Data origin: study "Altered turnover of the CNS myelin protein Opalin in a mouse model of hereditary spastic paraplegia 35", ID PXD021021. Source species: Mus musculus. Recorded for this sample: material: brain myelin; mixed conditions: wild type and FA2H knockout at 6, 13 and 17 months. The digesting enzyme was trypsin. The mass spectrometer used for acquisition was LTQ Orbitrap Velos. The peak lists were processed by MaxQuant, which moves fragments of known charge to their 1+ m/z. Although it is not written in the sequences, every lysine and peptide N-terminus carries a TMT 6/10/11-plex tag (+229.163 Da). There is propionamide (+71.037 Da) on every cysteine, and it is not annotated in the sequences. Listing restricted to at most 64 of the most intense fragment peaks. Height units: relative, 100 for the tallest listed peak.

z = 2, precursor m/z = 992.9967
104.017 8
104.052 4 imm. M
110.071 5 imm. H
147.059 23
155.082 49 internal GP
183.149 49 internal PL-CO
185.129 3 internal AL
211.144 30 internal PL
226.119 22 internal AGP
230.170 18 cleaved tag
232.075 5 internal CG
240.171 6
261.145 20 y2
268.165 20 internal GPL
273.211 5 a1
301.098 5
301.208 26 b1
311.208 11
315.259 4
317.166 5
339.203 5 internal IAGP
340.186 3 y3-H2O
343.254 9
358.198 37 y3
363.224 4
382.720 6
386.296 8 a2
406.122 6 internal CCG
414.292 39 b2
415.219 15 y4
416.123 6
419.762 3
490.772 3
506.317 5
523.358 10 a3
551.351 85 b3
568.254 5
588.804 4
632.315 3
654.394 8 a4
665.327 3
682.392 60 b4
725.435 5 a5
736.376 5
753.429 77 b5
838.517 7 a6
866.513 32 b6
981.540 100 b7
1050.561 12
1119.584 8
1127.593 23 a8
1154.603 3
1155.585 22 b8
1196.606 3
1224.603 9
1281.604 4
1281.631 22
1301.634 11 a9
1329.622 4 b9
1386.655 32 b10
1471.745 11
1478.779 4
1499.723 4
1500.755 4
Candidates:
1. AIHMALDCCGIAGPLE (prob. 99%)
Modified residues: only the fixed ones
Formula: C82[13C]4H142N21[15N]O25S3
Calculated mass: 1983.9783 Da
Precursor mass error: +0.3 ppm
Matched intensity: 81%
Bond coverage: 13 of 15
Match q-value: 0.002
Measured neutral mass: 1983.979 Da